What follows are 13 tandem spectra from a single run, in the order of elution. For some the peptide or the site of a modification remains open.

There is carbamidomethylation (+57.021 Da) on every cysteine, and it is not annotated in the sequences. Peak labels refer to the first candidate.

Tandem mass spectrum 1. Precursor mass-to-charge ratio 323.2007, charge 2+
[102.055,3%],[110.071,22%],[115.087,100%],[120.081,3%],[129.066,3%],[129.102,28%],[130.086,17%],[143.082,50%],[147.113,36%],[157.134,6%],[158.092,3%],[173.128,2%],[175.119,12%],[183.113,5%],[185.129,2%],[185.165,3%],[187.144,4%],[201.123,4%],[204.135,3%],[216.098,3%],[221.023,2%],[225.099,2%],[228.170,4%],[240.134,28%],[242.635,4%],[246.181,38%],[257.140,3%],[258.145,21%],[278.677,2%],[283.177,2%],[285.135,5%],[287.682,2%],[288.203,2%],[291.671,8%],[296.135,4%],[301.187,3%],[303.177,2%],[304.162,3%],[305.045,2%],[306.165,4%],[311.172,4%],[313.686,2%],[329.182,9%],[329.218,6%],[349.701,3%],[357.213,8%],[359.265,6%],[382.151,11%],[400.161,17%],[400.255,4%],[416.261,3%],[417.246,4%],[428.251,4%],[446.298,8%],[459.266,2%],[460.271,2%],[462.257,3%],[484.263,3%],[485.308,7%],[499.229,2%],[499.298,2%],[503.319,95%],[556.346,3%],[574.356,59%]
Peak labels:
mz,ion
147.113,y1 +K
246.181,y2 +V
359.265,y3 +L
446.298,y4 +S
503.319,y5 +G
574.356,y6 +A
287.682,y6^2
143.082,b2 +AA
129.102,y1-H2O
130.086,y1-NH3
228.170,y2-H2O
485.308,y5-H2O
556.346,y6-H2O
278.677,y6-H2O^2
115.087,a2
129.066,AG internal
173.128,SL-CO internal
183.113,SL-H2O internal
201.123,SL internal
216.098,AGS internal
240.134,GSL-H2O internal
258.145,GSL internal
329.182,AGSL internal
357.213,GSLV internal
Suggested sequence: AAGSLVK
Reliability: very strong
Modifications: none
Residues whose order the peaks leave open: none

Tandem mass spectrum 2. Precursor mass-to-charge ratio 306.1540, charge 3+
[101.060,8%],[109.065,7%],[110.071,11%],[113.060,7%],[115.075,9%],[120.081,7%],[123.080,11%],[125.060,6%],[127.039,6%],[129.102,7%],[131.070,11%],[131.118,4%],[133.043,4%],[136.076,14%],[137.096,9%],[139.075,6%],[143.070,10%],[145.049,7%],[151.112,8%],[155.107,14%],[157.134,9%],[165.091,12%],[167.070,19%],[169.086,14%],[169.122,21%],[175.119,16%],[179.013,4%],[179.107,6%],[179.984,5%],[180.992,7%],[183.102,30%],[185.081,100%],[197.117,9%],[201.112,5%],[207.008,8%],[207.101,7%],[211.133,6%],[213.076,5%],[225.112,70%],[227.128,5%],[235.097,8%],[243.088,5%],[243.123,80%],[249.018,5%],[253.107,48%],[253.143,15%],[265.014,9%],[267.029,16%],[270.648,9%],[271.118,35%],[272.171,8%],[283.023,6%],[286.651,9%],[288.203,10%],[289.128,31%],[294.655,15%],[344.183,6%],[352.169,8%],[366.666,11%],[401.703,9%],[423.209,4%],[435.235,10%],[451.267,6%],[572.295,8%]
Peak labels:
mz,ion
175.119,y1 +R
272.171,y2 +P
435.235,y3 +Y
572.295,y4 +H
286.651,y4^2
366.666,y5^2 +C
423.209,y6^2 +L
157.134,a2
110.071,immonium H
133.043,immonium C(cam)
136.076,immonium Y
Suggested sequence: ALCHYPR
Reliability: strong
Modifications: only the fixed ones
Residues whose order the peaks leave open: none

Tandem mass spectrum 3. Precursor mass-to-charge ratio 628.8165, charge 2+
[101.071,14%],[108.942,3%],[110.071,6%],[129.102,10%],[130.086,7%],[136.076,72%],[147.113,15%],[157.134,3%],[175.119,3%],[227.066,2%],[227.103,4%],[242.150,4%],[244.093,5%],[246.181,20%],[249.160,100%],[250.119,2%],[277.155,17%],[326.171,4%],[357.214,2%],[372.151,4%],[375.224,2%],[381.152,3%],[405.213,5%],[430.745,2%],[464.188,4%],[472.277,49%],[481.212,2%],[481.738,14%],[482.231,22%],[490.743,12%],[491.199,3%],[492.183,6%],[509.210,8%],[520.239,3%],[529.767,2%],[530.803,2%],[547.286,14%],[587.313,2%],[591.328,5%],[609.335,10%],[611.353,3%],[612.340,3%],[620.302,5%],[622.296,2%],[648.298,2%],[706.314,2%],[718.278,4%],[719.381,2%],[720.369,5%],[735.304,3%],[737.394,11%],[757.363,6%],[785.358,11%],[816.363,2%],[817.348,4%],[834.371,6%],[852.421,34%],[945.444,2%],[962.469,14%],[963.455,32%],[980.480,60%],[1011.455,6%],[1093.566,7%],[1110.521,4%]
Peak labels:
mz,ion
147.113,y1 +K
246.181,y2 +V
375.224,y3 +E
472.277,y4 +P
609.335,y5 +H
737.394,y6 +Q
852.421,y7 +D
980.480,y8 +Q
490.743,y8^2
1093.566,y9 +I
547.286,y9^2
277.155,b2 +YI
405.213,b3 +Q
520.239,b4 +D
648.298,b5 +Q
785.358,b6 +H
1011.455,b8 +PE
1110.521,b9 +V
129.102,y1-H2O
130.086,y1-NH3
357.214,y3-H2O
591.328,y5-H2O
719.381,y6-H2O
720.369,y6-NH3
962.469,y8-H2O
963.455,y8-NH3
481.738,y8-H2O^2
482.231,y8-NH3^2
249.160,a2
757.363,a6
620.302,parent-NH3^2
227.103,PE internal
242.150,IQ internal
244.093,QD internal
326.171,PEV internal
372.151,QDQ internal
381.152,DQH internal
509.210,QDQH internal
101.071,immonium Q
110.071,immonium H
136.076,immonium Y
Suggested sequence: YIQDQHPEVK
Reliability: very strong
Modifications: none
Residues whose order the peaks leave open: none

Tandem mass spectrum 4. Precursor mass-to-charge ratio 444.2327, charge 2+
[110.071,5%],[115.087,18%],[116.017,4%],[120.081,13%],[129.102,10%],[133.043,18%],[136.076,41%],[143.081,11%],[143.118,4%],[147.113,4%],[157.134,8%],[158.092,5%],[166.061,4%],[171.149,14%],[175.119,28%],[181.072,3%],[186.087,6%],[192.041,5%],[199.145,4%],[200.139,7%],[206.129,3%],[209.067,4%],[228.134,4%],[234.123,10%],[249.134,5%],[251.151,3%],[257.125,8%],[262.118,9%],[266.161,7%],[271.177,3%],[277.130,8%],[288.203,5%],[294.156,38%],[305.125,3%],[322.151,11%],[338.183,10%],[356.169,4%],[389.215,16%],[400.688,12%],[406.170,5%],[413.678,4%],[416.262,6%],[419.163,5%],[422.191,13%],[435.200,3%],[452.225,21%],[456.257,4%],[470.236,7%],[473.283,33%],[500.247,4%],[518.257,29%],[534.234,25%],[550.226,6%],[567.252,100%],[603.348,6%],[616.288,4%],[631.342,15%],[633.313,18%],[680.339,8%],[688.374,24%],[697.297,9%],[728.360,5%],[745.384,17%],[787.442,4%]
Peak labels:
mz,ion
175.119,y1 +R
389.215,y3 +VD
518.257,y4 +E
631.342,y5 +I
745.384,y6 +N
143.081,b2 +AA
257.125,b3 +N
158.092,y1-NH3
500.247,y4-H2O
728.360,y6-NH3
115.087,a2
Suggested sequence: AANIEVDR
Reliability: very strong
Modifications: none
Protein's organism: Streptomyces albidoflavus
Residues whose order the peaks leave open: V6-D7
Probable second peptide in the scan: M(+15.99)RTEYCGQLR (3+, m/z 443.87): y2 288.203, y3 416.262, y4 473.283, b4 534.234, y5 633.313, b5 697.297

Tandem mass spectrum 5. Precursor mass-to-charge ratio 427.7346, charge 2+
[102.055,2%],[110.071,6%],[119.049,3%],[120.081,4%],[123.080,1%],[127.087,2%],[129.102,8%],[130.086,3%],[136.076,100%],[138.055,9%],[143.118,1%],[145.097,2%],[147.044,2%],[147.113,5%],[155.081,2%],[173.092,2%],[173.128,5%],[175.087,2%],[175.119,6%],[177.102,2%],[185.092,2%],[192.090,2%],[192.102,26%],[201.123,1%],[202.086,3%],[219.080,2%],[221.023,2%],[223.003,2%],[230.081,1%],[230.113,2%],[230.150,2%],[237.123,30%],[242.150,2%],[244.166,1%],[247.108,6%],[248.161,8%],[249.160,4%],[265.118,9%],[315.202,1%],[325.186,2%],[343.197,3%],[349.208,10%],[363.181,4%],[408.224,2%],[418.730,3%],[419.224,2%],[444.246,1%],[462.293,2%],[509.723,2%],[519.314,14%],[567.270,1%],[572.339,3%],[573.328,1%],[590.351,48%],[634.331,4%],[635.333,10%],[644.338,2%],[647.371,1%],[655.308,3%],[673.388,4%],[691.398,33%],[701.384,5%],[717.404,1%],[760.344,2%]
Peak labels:
mz,ion
147.113,y1 +K
248.161,y2 +T
349.208,y3 +T
462.293,y4 +L
519.314,y5 +G
590.351,y6 +A
691.398,y7 +T
265.118,b2 +YT
129.102,y1-H2O
130.086,y1-NH3
230.150,y2-H2O
572.339,y6-H2O
573.328,y6-NH3
673.388,y7-H2O
247.108,b2-H2O
237.123,a2
418.730,parent-H2O^2
419.224,parent-NH3^2
145.097,TA-CO internal
155.081,TA-H2O internal
173.092,TA internal
230.113,TAG internal
242.150,AGL internal
343.197,TAGL internal
136.076,immonium Y
Suggested sequence: YTAGLTTK
Reliability: very strong
Modifications: none
Residues whose order the peaks leave open: none

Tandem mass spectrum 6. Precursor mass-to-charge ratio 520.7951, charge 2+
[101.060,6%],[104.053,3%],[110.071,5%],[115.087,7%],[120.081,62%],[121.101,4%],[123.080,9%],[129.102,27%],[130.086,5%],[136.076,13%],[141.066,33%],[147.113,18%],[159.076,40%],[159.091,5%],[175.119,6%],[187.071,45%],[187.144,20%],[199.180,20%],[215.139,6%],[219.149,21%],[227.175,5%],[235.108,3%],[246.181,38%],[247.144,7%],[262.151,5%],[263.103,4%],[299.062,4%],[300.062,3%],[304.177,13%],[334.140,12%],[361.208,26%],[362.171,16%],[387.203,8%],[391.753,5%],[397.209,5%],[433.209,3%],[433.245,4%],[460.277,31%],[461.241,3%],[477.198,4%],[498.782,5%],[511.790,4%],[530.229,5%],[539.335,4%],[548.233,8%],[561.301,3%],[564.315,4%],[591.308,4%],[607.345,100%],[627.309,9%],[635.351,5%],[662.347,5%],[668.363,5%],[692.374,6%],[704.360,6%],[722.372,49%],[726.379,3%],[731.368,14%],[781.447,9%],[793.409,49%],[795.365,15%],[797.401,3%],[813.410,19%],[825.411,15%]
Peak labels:
mz,ion
147.113,y1 +K
668.363,y6
781.447,y7 +L
129.102,y1-H2O
130.086,y1-NH3
511.790,parent-H2O^2
104.053,immonium M
136.076,immonium Y
Suggested sequence: MKLAVYSTK
Reliability: moderate
Also possible: LISVGPDNPK at M+1 (very weak)

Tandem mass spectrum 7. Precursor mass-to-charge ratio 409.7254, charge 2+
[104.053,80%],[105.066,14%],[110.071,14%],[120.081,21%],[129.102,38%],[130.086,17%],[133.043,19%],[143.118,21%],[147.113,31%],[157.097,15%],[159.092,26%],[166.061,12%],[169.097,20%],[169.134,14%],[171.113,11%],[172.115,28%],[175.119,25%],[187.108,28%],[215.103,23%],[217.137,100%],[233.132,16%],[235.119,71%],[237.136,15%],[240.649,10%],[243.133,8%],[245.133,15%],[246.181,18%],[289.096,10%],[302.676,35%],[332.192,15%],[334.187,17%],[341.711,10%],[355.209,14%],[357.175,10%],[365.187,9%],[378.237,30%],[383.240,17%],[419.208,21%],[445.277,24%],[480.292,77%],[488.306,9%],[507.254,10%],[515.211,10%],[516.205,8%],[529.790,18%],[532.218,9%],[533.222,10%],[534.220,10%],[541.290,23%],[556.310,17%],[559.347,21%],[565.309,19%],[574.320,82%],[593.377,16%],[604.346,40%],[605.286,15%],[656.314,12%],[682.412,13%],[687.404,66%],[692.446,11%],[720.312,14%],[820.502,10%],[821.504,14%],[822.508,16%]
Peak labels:
mz,ion
147.113,y1 +K
332.192,y3 +NA
445.277,y4 +L
574.320,y5 +E
687.404,y6 +L
245.133,b2 +ML
129.102,y1-H2O
130.086,y1-NH3
556.310,y5-H2O
217.137,a2
357.175,ELN internal
104.053,immonium M
Suggested sequence: MLELNAK
Reliability: very strong
Modifications: none
Residues whose order the peaks leave open: N5-A6
Probable second peptide in the scan: VGSCGAVLPHVK (3+, m/z 408.56): b2 157.097, y2 246.181, y3 383.240, y4 480.292, b6 532.218, y5 593.377, y6 692.446, y8 820.502

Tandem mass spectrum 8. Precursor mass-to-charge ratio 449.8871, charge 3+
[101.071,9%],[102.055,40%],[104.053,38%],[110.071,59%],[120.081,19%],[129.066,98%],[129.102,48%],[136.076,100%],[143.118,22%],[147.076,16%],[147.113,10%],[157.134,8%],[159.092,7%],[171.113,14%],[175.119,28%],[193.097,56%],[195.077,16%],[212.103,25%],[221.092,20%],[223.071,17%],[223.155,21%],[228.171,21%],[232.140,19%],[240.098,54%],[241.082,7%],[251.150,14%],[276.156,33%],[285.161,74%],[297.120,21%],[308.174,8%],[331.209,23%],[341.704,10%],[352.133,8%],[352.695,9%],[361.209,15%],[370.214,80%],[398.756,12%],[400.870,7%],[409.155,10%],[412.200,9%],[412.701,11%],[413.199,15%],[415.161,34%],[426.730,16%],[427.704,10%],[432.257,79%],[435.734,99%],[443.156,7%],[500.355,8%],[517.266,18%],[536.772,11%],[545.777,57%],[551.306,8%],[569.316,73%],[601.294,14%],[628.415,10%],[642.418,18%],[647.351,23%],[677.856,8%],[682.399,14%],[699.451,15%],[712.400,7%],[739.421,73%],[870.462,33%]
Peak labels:
mz,ion
175.119,y1 +R
232.140,y2 +G
331.209,y3 +V
432.257,y4 +T
569.316,y5 +H
285.161,y5^2
682.399,y6 +L
341.704,y6^2
739.421,y7 +G
370.214,y7^2
870.462,y8 +M
435.734,y8^2
517.266,y9^2 +Y
545.777,y10^2 +G
551.306,y5-H2O
276.156,y5-H2O^2
361.209,y7-H2O^2
426.730,y8-H2O^2
536.772,y10-H2O^2
601.294,y11-NH3^2
240.098,b2-H2O
241.082,b2-NH3
297.120,b3-H2O
102.055,a1
143.118,GL-CO internal
171.113,GL internal
193.097,GY-CO internal
221.092,GY internal
223.155,LH-CO internal
251.150,LH internal
308.174,GLH internal
352.133,GYM internal
409.155,GYMG internal
101.071,immonium Q
104.053,immonium M
110.071,immonium H
136.076,immonium Y
Suggested sequence: EQGYMGLHTVGR
Reliability: very strong
Modifications: none
Residues whose order the peaks leave open: E1-Q2

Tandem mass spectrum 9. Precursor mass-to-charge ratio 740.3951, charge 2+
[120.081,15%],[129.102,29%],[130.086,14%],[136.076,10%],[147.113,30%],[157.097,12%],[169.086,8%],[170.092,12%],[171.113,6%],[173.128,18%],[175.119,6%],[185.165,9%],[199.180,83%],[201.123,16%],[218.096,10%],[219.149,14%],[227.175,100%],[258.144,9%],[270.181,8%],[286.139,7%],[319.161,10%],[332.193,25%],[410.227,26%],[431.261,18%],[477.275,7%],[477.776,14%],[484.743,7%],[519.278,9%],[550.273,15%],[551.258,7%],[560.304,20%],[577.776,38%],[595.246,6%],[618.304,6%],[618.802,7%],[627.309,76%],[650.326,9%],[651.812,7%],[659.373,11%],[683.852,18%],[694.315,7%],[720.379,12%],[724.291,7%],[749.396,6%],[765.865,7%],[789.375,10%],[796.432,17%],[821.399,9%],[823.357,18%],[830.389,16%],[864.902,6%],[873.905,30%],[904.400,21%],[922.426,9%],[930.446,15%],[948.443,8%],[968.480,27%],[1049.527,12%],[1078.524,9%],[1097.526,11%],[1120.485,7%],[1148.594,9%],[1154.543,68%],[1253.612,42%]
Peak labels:
mz,ion
147.113,y1 +K
332.193,y3 +GQ
431.261,y4 +V
560.304,y5 +E
659.373,y6 +V
796.432,y7 +H
968.480,y9 +GD
484.743,y9^2
1097.526,y10 +E
1154.543,y11 +G
577.776,y11^2
1253.612,y12 +V
627.309,y12^2
683.852,y13^2 +L
227.175,b2 +LL
1049.527,b10
1148.594,b11 +V
129.102,y1-H2O
130.086,y1-NH3
258.144,y2-NH3
618.304,y12-H2O^2
618.802,y12-NH3^2
199.180,a2
157.097,VG internal
270.181,LVG internal
286.139,VGE internal
Suggested sequence: LLVGEGDHVEVGQK
Reliability: very strong
Modifications: none
Protein's organism: Streptomyces albidoflavus
Residues whose order the peaks leave open: G6-D7, G12-Q13

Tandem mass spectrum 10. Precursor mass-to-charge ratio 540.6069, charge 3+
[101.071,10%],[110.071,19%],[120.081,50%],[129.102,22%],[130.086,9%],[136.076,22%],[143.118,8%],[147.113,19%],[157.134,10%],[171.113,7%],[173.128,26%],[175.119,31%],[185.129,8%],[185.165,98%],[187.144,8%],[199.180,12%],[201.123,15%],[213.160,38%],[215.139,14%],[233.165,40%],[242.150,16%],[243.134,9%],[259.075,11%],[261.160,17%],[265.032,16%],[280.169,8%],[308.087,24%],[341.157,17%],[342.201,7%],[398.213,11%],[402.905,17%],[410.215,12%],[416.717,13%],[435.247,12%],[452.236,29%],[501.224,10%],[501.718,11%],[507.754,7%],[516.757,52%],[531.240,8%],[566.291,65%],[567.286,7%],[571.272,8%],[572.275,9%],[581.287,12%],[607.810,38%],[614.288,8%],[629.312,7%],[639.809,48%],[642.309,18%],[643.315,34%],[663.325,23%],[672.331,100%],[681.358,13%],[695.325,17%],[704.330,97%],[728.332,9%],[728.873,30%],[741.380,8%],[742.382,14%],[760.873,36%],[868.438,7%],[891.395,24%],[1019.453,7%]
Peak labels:
mz,ion
175.119,y1 +R
280.169,y4^2 +LRD
416.717,y7^2 +GSE
452.236,y8^2 +A
516.757,y9^2 +E
566.291,y10^2 +V
639.809,y11^2 +M(+15.99)
704.330,y12^2 +E
760.873,y13^2 +L
213.160,b2 +VL
342.201,b3 +E
507.754,y9-H2O^2
607.810,y11-CH4SO^2
672.331,y12-CH4SO^2
695.325,y12-H2O^2
728.873,y13-CH4SO^2
868.438,b9-CH4SO
185.165,a2
Suggested sequence: VLEM(+15.99)VEAGSELRDR
Reliability: very strong
Modifications: oxidation on M4
Residues whose order the peaks leave open: G8-E10, L11-D13

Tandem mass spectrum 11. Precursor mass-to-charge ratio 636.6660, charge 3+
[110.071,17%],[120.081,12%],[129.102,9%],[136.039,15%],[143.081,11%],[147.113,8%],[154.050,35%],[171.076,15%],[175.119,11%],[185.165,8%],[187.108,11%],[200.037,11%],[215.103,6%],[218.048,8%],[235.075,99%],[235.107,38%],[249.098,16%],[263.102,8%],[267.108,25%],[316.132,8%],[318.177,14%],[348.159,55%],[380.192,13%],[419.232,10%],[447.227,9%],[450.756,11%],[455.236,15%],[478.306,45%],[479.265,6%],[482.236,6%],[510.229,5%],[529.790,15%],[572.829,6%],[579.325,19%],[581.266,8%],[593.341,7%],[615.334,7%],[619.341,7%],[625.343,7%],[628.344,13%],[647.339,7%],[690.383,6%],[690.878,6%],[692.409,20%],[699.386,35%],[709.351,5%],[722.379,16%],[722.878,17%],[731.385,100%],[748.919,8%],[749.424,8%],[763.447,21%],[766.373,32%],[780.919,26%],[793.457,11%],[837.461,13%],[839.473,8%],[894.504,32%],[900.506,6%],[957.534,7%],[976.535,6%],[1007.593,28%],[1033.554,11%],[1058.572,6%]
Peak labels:
mz,ion
147.113,y1 +K
318.177,y3 +NG
455.236,y4 +H
625.343,y6 +AV
839.473,y8 +TI
976.535,y9 +H
1033.554,y10 +G
647.339,y12^2 +M(+15.99)L
731.385,y14^2 +PA
780.919,y15^2 +V
837.461,y16^2 +I
235.075,b2 +SM(+15.99)
348.159,b3 +I
447.227,b4 +V
129.102,y1-H2O
187.108,y2-NH3
699.386,y14-CH4SO^2
722.379,y14-H2O^2
722.878,y14-NH3^2
748.919,y15-CH4SO^2
171.076,b2-CH4SO
419.232,a4
615.334,parent-CH4SO^3
316.132,PAM(+15.99) internal
110.071,immonium H
749.424,y15-CH4SO^2+i
Suggested sequence: SM(+15.99)IVPAM(+15.99)LGHTIAVHNGK
Reliability: very strong
Modifications: oxidation on M2 and oxidation on M7
Protein's organism: Streptomyces albidoflavus
Residues whose order the peaks leave open: S1-M2, P5-A6, M7-L8, T11-I12, A13-V14, N16-G17
Probable second peptide in the scan: DVTGHAIGAYIR (2+, m/z 636.84): y1 175.119, b2 215.103, b5 510.229, y5 579.325, b6 581.266, y6 692.409, y7 763.447, y8 900.506, y10 1058.572

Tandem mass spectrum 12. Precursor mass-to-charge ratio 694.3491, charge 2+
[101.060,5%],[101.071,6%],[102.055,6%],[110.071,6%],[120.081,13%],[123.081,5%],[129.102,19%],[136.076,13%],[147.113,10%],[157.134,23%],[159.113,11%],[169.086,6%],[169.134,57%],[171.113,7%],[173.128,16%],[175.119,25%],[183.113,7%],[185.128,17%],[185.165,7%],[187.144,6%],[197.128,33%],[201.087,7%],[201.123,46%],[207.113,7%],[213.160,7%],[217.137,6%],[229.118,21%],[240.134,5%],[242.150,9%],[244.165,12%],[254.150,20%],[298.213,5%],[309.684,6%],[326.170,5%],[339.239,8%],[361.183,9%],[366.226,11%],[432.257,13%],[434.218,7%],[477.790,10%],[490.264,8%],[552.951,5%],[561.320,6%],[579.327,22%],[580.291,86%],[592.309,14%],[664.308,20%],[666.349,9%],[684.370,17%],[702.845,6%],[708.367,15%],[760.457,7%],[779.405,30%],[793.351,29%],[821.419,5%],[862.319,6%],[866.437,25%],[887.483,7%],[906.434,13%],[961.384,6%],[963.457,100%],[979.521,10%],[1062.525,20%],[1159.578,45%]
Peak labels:
mz,ion
175.119,y1 +R
434.218,y3 +MQ
664.308,y5 +TE
793.351,y6 +E
906.434,y7 +L
963.457,y8 +G
1062.525,y9 +V
1159.578,y10 +P
580.291,y10^2
229.118,b2 +VE
326.170,b3 +P
201.123,a2
169.134,PV-CO internal
171.113,GL internal
197.128,PV internal
254.150,PVG internal
101.071,immonium Q
102.055,immonium E
Suggested sequence: VEPVGLETEMQR
Reliability: very strong
Modifications: none
Protein's organism: Streptomyces albidoflavus
Residues whose order the peaks leave open: V1-E2, T8-E9, M10-Q11

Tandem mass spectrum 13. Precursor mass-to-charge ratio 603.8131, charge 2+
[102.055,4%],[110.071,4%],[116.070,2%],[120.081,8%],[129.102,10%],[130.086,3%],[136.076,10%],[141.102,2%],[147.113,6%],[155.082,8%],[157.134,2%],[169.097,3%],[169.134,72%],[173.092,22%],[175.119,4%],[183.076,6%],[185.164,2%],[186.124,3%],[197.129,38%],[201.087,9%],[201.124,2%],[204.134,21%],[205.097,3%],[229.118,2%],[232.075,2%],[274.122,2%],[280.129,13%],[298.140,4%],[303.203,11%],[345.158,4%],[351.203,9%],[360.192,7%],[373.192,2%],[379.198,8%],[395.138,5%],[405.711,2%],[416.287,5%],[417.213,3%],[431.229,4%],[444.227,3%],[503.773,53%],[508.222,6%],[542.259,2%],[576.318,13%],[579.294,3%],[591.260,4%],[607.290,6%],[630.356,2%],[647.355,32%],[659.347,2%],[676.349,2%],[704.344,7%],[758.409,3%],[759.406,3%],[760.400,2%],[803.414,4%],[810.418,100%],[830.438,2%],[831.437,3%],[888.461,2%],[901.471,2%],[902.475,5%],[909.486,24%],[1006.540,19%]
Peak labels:
mz,ion
147.113,y1 +K
204.134,y2 +G
303.203,y3 +V
416.287,y4 +L
576.318,y5 +C
647.355,y6 +A
810.418,y7 +Y
405.711,y7^2
909.486,y8 +V
1006.540,y9 +P
503.773,y9^2
201.087,b2 +EA
298.140,b3 +P
129.102,y1-H2O
130.086,y1-NH3
186.124,y2-H2O
183.076,b2-H2O
280.129,b3-H2O
379.198,b4-H2O
542.259,b5-H2O
102.055,a1
173.092,a2
141.102,AP-CO internal
169.097,AP internal
169.134,PV-CO internal
197.129,PV internal
232.075,AC internal
274.122,CL internal
345.158,ACL internal
360.192,PVY internal
373.192,CLV internal
395.138,YAC internal
431.229,APVY internal
444.227,ACLV internal
508.222,YACL internal
591.260,PVYAC internal
704.344,PVYACL internal
136.076,immonium Y
Suggested sequence: EAPVYACLVGK
Reliability: very strong
Modifications: only the fixed ones
Residues whose order the peaks leave open: E1-A2

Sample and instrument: The protease used was trypsin. The peptide ions were fragmented by HCD; the mass spectrometer was Orbitrap Exploris 480.